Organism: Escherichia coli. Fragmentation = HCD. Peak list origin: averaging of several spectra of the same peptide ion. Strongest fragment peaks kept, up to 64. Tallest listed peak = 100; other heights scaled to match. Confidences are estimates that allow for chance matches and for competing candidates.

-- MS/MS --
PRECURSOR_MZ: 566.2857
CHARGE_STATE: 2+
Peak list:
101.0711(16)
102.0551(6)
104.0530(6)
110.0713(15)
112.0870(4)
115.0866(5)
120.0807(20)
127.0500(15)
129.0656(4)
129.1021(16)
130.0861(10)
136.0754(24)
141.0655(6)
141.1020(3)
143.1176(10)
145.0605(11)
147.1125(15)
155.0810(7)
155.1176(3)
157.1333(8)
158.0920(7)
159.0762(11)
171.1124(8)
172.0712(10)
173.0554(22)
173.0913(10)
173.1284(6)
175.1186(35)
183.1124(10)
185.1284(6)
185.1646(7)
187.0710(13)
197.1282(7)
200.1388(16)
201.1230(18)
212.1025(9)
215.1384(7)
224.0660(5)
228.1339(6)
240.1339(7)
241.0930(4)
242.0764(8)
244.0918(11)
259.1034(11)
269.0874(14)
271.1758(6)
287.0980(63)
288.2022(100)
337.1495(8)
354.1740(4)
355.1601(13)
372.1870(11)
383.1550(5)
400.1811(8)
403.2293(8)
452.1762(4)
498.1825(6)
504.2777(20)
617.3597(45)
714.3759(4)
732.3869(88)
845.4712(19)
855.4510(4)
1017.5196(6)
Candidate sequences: {"N(+0.98)GNIDLTDLR": "moderate", "NGN(+0.98)IDLTDLR": "very low"}
Organism: Escherichia coli
Fragment matches for the first candidate:
288.2022,y2+
732.3869,y6+
287.0980,b3+
617.3597,y5+
175.1186,y1+
173.0554,b2+
504.2777,y4+
845.4712,y7+
200.1388,internal NI-CO
269.0874,b3-H2O+
145.0605,a2+
372.1870,a4+
259.1034,a3+
172.0712,internal GN
403.2293,y3+
400.1811,b4+
215.1384,internal LT
197.1282,internal LT-H2O
158.0920,y1-NH3+
228.1339,internal NI
271.1758,y2-NH3+
498.1825,b5-NH3+
383.1550,b4-NH3+
714.3759,y6-H2O+
112.0870,imm R-NH3